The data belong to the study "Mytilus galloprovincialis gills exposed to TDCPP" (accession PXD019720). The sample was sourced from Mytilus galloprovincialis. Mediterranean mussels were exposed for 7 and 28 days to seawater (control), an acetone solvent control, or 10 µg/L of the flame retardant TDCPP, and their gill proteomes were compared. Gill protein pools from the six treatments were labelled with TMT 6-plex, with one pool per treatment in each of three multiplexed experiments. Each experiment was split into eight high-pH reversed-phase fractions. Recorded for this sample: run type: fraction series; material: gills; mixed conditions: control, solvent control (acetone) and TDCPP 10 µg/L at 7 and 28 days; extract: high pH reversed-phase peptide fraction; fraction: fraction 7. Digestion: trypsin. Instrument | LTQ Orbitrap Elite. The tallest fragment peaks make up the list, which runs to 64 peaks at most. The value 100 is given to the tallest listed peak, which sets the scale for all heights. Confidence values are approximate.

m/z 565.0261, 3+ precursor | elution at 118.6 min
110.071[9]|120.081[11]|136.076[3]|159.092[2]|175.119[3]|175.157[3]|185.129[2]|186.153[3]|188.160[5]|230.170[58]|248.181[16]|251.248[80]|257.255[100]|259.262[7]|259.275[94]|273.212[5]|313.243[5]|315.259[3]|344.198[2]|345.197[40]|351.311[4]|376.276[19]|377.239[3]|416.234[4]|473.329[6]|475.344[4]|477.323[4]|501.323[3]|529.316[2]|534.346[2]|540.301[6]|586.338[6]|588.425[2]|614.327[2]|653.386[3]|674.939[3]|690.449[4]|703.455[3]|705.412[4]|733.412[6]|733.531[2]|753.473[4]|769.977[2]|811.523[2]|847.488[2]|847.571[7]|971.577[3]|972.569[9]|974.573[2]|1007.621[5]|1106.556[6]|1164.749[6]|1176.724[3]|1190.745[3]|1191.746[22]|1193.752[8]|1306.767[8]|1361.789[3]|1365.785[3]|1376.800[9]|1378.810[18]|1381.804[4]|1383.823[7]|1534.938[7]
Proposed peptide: (tmt)-N(deam)AIGFINK(tmt)K(tmt) (confidence 99%)
Modified residues: a TMT 6/10/11-plex tag on the N-terminus, deamidation on N1, a TMT 6/10/11-plex tag on K8 and a TMT 6/10/11-plex tag on K9 | Monoisotopic mass: 1692.0543 Da | Precursor neutral mass: 1692.056 Da
Assigned peaks: 120.081: immonium F, 230.170: tag ion, 345.197: b(1), 376.276: y(1), 416.234: b(2), 501.323: a(3), 529.316: b(3), 586.338: b(4), 674.939: y(8)²⁺, 705.412: a(5), 733.412: b(5), 733.531: y(2), 847.571: y(3), 1164.749: y(6)